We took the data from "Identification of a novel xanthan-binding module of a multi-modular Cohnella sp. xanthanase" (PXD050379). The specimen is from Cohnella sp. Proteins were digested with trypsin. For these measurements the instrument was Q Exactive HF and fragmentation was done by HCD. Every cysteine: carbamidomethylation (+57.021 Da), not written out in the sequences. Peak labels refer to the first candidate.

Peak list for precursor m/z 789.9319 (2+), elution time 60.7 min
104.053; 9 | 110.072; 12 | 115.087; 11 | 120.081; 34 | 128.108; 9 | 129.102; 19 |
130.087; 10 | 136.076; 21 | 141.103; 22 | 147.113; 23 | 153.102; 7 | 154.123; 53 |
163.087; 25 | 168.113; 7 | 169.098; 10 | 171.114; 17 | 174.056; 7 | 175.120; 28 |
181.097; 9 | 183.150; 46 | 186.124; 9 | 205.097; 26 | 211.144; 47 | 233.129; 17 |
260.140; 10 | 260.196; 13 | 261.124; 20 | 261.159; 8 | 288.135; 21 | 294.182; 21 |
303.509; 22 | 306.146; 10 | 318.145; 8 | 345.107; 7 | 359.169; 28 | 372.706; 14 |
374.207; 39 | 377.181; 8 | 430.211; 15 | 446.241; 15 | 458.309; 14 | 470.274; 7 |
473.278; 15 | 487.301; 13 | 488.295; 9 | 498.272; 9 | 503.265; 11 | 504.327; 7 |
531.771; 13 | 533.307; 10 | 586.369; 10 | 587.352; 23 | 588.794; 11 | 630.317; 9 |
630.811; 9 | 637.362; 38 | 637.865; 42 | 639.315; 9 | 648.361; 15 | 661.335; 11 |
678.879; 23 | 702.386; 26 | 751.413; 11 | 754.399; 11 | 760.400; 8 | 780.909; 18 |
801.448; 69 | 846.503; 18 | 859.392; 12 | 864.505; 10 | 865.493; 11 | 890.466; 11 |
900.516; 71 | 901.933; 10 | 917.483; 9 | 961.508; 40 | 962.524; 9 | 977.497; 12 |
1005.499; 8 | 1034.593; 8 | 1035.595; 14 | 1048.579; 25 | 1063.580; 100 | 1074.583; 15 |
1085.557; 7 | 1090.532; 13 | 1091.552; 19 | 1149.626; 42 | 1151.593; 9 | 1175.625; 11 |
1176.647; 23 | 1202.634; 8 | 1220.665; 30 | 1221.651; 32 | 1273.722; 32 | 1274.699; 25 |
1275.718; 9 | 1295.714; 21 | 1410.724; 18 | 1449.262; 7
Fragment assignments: y1 +R = 175.120, y4 +ALV = 458.309, y5 +E = 587.352, y6 +D = 702.386, y7 +V = 801.448, y8 +V = 900.516, y9 +Y = 1063.580, y11 +PL = 1273.722, y11^2 = 637.362, b2 +FG = 205.097, b3 +T = 306.146, y12-H2O^2 = 678.879, b3-H2O = 288.135, b5-H2O = 498.272, b6-H2O = 661.335, b7-H2O = 760.400, internal-PLY = 374.207, internal-PLYV = 473.278, imm. F = 120.081, imm. Y = 136.076, y11^2 isotope = 637.865
Putative peptide: FGTPLYVVDEALVR 99%
Modifications: none
Formula: C74H115N17O21
Matched intensity: 35%
Bonds covered: 9 of 13
From protein: Diaminopimelate decarboxylase (lysA, A0ABT6TF09)
Protein positions: 29-42
Peptide ends: one end was not made by the enzyme
Order not shown by the fragments: F1-G2, P4-L5, A11-V13